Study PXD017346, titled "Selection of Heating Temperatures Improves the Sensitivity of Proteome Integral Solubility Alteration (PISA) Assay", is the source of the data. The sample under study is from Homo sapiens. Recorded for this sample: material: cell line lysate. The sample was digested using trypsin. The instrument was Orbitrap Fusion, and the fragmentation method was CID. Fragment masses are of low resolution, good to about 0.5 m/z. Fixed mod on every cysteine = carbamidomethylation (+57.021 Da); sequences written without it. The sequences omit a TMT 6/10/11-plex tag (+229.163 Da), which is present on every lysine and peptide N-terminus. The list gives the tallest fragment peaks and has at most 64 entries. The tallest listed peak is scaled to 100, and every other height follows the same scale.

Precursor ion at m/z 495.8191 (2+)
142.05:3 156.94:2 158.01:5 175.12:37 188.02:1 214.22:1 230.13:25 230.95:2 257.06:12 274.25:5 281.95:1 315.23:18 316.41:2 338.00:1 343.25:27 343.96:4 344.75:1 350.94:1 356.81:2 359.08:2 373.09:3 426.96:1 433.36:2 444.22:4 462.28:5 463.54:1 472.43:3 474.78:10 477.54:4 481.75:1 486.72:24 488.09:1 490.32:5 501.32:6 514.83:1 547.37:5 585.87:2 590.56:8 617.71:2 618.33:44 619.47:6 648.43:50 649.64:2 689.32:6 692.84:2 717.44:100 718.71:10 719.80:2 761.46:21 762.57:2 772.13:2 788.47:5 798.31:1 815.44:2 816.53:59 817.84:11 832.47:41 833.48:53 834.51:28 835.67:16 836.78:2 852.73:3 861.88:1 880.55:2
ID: LFGAVVR, probability 99%
Precursor mass error: +1.2 ppm; Explained intensity: 57%; Cleavages seen: 6 of 6; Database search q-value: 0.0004; Protein's organism: Homo sapiens
Explained peaks:
| m/z | ion |
|---|---|
| 175.12 | y1 |
| 274.25 | y2 |
| 444.22 | y4 |
| 501.32 | y5 |
| 648.43 | y6 |
| 343.25 | b1 |
| 490.32 | b2 |
| 547.37 | b3 |
| 618.33 | b4 |
| 717.44 | b5 |
| 816.53 | b6 |
| 158.01 | y1-NH3 |
| 472.43 | b2-H2O |
| 315.23 | a1 |
| 462.28 | a2 |
| 788.47 | a6 |
| 486.72 | precursor-H2O++ |
| 619.47 | b4 isotope |